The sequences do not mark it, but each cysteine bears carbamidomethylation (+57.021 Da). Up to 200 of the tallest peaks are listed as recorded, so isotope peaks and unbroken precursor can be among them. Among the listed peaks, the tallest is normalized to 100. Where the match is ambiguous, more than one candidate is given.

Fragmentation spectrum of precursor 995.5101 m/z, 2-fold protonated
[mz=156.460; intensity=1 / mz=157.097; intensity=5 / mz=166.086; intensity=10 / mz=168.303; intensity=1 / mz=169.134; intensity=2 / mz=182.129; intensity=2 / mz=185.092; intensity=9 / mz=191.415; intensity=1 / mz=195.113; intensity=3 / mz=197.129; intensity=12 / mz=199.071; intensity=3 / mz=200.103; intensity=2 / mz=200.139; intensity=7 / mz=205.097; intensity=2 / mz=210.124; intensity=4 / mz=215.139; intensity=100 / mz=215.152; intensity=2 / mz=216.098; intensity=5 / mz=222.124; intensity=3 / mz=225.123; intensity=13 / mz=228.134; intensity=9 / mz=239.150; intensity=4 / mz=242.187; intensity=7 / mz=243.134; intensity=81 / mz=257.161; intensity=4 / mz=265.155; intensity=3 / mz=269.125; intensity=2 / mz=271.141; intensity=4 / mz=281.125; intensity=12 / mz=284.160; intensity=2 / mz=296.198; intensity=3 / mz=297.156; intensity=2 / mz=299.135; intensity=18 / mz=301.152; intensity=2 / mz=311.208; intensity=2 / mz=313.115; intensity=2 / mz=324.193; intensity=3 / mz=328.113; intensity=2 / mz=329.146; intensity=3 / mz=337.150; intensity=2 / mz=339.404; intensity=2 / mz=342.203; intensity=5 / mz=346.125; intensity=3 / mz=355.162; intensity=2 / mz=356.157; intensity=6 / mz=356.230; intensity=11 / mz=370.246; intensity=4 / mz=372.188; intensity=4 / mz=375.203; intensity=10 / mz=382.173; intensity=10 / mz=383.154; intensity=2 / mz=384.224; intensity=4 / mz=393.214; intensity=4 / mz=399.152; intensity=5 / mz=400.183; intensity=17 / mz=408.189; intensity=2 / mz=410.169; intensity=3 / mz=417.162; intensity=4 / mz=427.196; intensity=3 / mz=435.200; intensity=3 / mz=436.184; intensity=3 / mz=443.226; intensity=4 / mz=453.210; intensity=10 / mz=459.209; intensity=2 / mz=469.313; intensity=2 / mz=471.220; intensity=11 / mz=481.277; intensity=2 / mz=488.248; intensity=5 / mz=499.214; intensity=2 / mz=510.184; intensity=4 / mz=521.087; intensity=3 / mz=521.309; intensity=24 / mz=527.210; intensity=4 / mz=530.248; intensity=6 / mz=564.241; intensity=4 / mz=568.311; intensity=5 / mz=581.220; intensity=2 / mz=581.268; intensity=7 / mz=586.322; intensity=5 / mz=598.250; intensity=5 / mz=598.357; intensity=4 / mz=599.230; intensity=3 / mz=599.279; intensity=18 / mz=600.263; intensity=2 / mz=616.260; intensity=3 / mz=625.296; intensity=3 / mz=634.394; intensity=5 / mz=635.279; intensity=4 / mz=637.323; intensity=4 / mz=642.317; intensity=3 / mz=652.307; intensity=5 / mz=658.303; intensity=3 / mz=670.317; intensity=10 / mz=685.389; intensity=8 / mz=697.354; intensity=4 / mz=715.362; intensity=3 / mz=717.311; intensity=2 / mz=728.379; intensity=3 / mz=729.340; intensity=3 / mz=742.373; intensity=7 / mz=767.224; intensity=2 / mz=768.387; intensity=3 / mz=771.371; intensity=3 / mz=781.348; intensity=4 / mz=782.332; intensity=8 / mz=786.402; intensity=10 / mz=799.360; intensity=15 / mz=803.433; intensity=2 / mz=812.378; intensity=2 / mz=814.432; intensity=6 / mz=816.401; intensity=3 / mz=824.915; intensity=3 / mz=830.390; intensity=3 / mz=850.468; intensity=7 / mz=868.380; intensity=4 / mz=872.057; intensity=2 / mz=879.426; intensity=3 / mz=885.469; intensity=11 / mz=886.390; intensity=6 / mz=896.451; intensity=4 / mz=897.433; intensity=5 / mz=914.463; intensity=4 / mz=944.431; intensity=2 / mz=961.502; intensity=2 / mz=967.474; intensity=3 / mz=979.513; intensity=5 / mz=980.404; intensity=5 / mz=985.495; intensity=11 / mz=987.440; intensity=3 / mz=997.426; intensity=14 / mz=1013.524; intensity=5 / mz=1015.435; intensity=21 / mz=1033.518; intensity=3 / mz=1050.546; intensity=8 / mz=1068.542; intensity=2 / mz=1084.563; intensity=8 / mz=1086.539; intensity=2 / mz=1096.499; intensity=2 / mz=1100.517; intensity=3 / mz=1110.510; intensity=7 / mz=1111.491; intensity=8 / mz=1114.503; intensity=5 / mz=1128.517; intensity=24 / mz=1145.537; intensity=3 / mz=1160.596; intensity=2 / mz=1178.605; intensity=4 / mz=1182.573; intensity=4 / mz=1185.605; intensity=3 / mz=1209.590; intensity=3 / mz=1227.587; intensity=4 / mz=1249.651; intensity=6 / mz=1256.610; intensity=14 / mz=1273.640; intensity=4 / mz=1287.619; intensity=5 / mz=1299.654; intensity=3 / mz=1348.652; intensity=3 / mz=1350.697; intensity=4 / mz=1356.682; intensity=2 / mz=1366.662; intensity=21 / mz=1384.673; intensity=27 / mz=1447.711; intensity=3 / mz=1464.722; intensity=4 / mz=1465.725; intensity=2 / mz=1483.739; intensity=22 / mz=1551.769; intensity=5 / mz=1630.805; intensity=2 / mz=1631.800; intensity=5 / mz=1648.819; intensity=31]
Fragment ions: y1 at 166.086 | a2 at 215.139 | b2-H2O at 225.123 | b2 at 243.134 | y2 at 265.155 | int. AQA at 271.141 | int. PSN-H2O at 281.125 | int. VPS at 284.160 | int. PSN at 299.135 | int. TAQ at 301.152 | b3-H2O at 324.193 | int. ESE-H2O at 328.113 | int. QAE at 329.146 | b3 at 342.203 | int. ESE at 346.125 | int. KQV at 356.230 | int. IKQ at 370.246 | int. TAQA at 372.188 | y3-H2O at 375.203 | y3 at 393.214 | int. PSNT at 400.183 | int. AESE at 417.162 | int. ESEI at 459.209 | int. IKQV at 469.313 | int. PSNTA at 471.220 | y4 at 521.309 | int. PSNTAQ at 599.279 | y5 at 634.394 | y15-NH3++ at 816.401 | y15++ at 824.915 | y7 at 850.468 | y8-H2O at 961.502 | y8 at 979.513 | y9-NH3 at 1033.518 | y9 at 1050.546 | y10-H2O at 1160.596 | y10 at 1178.605 | b12 at 1227.587 | y11 at 1249.651 | y12 at 1350.697 | y13-NH3 at 1447.711 | y14 at 1551.769 | y15-H2O at 1630.805 | y15-NH3 at 1631.800 | y15 at 1648.819
Possible peptides:
1. EIVPSNTAQAESEIKQVF | 99%
Modifications: none
Chemical formula: C87H140N22O31
Precursor error: +0.1 ppm
Matched intensity: 43%
Bonds covered: 15 of 17
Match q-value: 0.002
Source protein: Ras GTPase-activating protein-binding protein gtbp-1 (gtbp-1, Q21351)
Species: Caenorhabditis elegans
Observed mass: 1989.006 Da
Specificity: one end was not made by the enzyme
Order not shown by the fragments: E1-I2, S5-N6

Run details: Derived from Caenorhabditis elegans. Recorded for this sample: strain: syp-4::ha(ie29); gfp::cosa-1(meIs8); genotype: HA-tagged SYP-4, GFP-tagged COSA-1; material: meiotic nuclei from germline; time: young adult (48 hours after L1); medium: peptone-enriched nematode growth medium with E. coli OP50; treatment: bait: anti-HA antibody (SYP-4::HA); extract: anti-HA immunoprecipitation, in-gel digestion. Peptides were generated by digestion with chymotrypsin.